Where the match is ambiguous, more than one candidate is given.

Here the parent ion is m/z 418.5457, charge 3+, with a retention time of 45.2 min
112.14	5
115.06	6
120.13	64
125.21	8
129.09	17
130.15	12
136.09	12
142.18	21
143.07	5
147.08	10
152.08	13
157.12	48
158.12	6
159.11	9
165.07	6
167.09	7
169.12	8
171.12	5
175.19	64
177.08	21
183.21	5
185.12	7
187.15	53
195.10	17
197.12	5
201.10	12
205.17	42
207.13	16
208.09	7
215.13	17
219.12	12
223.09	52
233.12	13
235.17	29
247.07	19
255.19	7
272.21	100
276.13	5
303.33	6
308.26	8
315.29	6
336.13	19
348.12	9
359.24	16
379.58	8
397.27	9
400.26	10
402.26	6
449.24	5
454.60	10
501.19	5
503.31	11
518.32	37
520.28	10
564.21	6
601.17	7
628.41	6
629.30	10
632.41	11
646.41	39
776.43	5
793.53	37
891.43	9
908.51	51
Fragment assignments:
175.19	y1
303.33	y2
518.32	y4
646.41	y5
793.53	y6
397.27	y6^2
908.51	y7
520.28	y8^2
215.13	b2
157.12	y1-H2O
400.26	y3-NH3
628.41	y5-H2O
776.43	y6-NH3
891.43	y7-NH3
197.12	b2-H2O
187.15	a2
120.13	imm. F
Best hit: LTMDFQTNKR
Confidence in the match: very high
Monoisotopic mass: 1252.6234 Da; Matched intensity: 42%; Bond coverage: 7 of 9; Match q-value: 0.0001; From protein: 40S ribosomal protein S17 (AB1Y20_008200, A0AB34IVW9); Position in protein: 70-79; Neutral mass: 1252.615 Da; Residues the ladder does not order: L1-T2, T7-N8

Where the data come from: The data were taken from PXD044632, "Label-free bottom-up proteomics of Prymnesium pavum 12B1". The sample comes from Prymnesium parvum. Conditions of this sample: strain: 12B1; material: lyophilized cell pellet; extract: tryptic peptides (urea/SDS lysate). Protein digestion was performed with trypsin. Tandem mass spectra were obtained on Orbitrap Fusion by means of HCD fragmentation. Low-resolution MS/MS; allow 0.5 m/z on fragment masses.